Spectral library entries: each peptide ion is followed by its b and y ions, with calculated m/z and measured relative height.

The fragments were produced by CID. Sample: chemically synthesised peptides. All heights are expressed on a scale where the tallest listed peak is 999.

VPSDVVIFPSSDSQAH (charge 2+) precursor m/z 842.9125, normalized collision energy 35
399.187	120	b4
442.204	40	y4
498.256	230	b5
557.231	20	y5
594.288	10	y11^2
597.324	190	b6
644.263	20	y6
710.408	320	b7
731.295	70	y7
744.852	40	y14^2
793.378	70	y15^2
828.348	639	y8
857.477	160	b8
954.529	10	b9
975.417	999	y9
1088.501	549	y10
1187.569	280	y11
1243.620	20	b12
1286.638	40	y12
1488.697	20	y14
1529.748	40	b15

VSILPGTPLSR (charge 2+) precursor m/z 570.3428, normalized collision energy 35
300.192	120	b3
364.208	50	y7^2
413.276	300	b4
420.751	60	y8^2
472.288	40	y4
477.293	20	y9^2
510.329	20	b5
630.357	30	y6
668.398	20	b7
727.410	999	y7
840.494	70	y8
953.578	10	y9

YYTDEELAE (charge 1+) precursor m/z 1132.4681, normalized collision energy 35
543.209	40	b4
672.251	40	b5
705.294	20	y6
801.294	170	b6
806.341	40	y7
914.378	579	b7
985.415	999	b8

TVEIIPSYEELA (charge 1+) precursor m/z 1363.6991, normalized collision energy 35
556.334	10	b5
653.387	10	b6
808.372	999	y7
903.482	50	b8
921.456	130	y8
1032.525	80	b9
1034.540	50	y9
1161.567	330	b10
1163.583	110	y10
1274.651	529	b11

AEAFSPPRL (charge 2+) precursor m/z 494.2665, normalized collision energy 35
201.087	341	b2
241.658	12	y4^2
272.124	306	b3
288.203	59	y2
358.708	59	y6^2
385.256	188	y3
394.227	82	y7^2
419.193	423	b4
428.719	247	b8^2
458.748	35	y8^2
482.309	976	y4
506.225	247	b5
569.341	999	y5
603.277	24	b6
700.330	24	b7
716.409	400	y6
787.446	494	y7
856.431	24	b8

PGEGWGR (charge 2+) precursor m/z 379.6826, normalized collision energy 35
155.081	300	b2
175.119	50	y1
232.140	140	y2
284.124	280	b3
341.146	80	b4
418.220	140	y3
475.241	649	y4
527.225	50	b5
604.284	589	y5
661.305	999	y6

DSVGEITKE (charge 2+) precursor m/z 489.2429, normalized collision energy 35
148.060	180	y1
203.066	100	b2
276.155	260	y2
302.135	110	b3
359.156	90	b4
377.203	290	y3
388.213	160	y7^2
415.716	200	b8^2
431.729	40	y8^2
601.283	250	b6
619.330	140	y5
676.351	999	y6
702.330	330	b7
775.420	260	y7
830.425	789	b8

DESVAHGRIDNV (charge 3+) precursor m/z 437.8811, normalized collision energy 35
245.077	110	b2
405.714	20	y7^2
426.702	160	b8^2
441.233	10	y8^2
490.767	50	y9^2
534.283	999	y10^2
540.757	20	b10^2
597.779	310	b11^2
598.805	100	y11^2